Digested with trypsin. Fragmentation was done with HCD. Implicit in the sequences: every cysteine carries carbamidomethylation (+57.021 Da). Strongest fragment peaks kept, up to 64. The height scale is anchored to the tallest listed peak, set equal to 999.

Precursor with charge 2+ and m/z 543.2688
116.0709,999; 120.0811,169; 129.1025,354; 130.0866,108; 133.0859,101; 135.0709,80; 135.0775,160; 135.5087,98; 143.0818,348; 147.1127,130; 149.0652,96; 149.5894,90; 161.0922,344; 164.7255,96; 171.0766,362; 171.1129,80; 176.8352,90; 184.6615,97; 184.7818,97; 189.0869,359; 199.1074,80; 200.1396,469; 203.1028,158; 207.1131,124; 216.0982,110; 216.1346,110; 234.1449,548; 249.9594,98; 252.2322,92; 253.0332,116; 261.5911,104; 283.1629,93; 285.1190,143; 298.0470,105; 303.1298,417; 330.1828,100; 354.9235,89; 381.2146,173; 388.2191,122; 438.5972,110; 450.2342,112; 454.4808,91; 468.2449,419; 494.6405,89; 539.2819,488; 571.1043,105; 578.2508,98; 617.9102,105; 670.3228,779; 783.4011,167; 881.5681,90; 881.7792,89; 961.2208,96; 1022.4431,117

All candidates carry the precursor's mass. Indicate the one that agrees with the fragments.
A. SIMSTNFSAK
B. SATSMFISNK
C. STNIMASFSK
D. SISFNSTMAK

Best fit: C
Tally of matched b and y ions: 1 for A, 1 for B, 9 for C and 2 for D.

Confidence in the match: 0.99
Fragment ions: 120.0811: immonium F; 129.1025: y1-18; 130.0866: y1-17; 147.1127: y1; 161.0922: a2; 171.0766: b2-18; 189.0869: b2; 216.0982: int. TN; 216.1346: y2-18; 234.1449: y2; 285.1190: b3-18; 303.1298: b3; 381.2146: y3; 450.2342: y4-18; 468.2449: y4; 539.2819: y5; 670.3228: y6; 783.4011: y7